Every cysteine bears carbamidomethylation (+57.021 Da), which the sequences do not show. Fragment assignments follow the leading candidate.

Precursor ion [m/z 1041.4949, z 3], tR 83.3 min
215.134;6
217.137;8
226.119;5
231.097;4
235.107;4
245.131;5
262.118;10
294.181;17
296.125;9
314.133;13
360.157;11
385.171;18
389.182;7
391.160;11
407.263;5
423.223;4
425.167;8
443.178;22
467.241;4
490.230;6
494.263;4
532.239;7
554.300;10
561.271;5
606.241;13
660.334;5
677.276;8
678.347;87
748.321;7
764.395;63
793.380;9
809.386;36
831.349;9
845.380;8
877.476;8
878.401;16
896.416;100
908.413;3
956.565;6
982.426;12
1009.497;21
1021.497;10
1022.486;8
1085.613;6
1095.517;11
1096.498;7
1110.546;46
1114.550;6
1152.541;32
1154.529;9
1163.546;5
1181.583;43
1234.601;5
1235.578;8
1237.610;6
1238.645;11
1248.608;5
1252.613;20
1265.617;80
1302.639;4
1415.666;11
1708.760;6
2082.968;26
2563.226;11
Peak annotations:
y2 +FK	294.181
y3 +E	423.223
y4 +A	494.263
y6 +PS	678.347
y7 +M	809.386
y8 +S	896.416
y9 +I	1009.497
y10 +T	1110.546
y11 +A	1181.583
y12 +A	1252.613
y13 +Y	1415.666
b2 +LM	245.131
b3 +D	360.157
b7	845.380
b8 +H	982.426
b9 +L	1095.517
b10 +G	1152.541
b11 +I	1265.617
y6-H2O	660.334
y8-H2O	878.401
y12-H2O	1234.601
y12-NH3	1235.578
b11-NH3	1248.608
a2	217.137
internal-TE	231.097
internal-YA	235.107
internal-PDT-H2O	296.125
internal-PDT	314.133
internal-PSAE	385.171
internal-PDTE	443.178
internal-PSAEF	532.239
internal-PDTEY	606.241
internal-PDTEYA	677.276
Best match: LMDIDQEHLGIPDTEYAATISMPSAEFK (high, 99%)
Monoisotopic mass: 3121.4624 Da
Share of listed intensity explained: 70%
Cleavages seen: 18 of 27
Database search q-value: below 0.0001
Protein's organism: Sordaria macrospora
Precursor neutral mass: 3121.463 Da

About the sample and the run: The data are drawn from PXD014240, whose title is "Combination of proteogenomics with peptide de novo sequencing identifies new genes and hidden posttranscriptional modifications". The sample under study is from Sordaria macrospora. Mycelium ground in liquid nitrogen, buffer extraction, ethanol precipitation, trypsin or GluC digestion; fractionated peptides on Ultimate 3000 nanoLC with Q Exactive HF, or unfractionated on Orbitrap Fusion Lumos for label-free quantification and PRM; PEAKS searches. Experimental condition: strain: R19027 (wild type); genotype: wild type; genome: PRJNA391581; material: mycelium; time: 7 days; medium: BMM liquid medium; method: trypsin digestion, pH 8. The proteins had been digested by trypsin.